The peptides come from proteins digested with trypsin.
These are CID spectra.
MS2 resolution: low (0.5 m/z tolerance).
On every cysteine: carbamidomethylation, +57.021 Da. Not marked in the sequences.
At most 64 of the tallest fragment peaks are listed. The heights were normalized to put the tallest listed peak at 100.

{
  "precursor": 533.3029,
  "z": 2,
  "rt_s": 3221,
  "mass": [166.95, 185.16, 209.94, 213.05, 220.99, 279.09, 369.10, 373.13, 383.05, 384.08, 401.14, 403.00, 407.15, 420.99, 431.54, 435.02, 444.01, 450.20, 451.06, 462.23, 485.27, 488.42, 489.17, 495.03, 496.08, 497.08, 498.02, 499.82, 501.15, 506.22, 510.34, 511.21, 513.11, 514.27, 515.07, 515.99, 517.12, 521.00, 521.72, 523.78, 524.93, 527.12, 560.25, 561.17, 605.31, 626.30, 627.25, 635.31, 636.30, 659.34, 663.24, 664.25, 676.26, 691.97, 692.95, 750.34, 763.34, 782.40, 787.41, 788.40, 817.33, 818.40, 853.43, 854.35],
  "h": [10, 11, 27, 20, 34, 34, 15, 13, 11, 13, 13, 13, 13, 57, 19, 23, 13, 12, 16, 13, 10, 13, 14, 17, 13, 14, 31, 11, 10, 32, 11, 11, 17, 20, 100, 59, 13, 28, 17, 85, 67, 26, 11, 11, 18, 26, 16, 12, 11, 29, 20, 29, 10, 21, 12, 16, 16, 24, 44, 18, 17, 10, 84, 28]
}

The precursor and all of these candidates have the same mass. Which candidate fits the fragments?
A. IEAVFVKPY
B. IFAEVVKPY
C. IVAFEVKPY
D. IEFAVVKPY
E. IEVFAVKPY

C, IVAFEVKPY. For the b and y ions, the match counts are 6 for A, 8 for B, 11 for C, 8 for D and 7 for E.

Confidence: 99%
Annotated peaks: a2 (185.16), b2 (213.05), y2 (279.09), y3 (407.15), y4 (506.22), b5 (560.25), y5 (635.31), b6 (659.34), y6 (782.40), b7 (787.41), b7 iso1 (788.40), y7 (853.43), y7 iso1 (854.35)